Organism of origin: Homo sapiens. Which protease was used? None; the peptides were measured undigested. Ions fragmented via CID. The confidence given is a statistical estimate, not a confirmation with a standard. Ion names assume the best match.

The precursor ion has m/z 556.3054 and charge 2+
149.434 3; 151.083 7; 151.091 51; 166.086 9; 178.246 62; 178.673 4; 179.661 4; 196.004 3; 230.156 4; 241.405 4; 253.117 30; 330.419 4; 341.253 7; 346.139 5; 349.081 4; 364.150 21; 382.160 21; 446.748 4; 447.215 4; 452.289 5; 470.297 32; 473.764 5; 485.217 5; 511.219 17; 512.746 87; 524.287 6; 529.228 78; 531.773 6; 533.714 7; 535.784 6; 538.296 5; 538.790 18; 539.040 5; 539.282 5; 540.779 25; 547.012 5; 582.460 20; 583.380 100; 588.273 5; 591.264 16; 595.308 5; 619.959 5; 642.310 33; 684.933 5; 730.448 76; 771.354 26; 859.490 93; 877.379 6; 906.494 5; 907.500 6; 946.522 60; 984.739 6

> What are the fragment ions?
[(166.086, "y1+"), (253.117, "y2+"), (341.253, "b3+"), (364.150, "y3-H2O+"), (382.160, "y3+"), (452.289, "b4-H2O+"), (470.297, "b4+"), (473.764, "b8++"), (511.219, "y4-H2O+"), (529.228, "y4+"), (583.380, "b5+"), (642.310, "y5+"), (730.448, "b6+"), (771.354, "y6+"), (859.490, "b7+"), (946.522, "b8+")]

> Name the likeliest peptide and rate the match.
{"KVLELFESF": "confident"}

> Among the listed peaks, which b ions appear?
b3, b4, b5, b6, b7 and b8.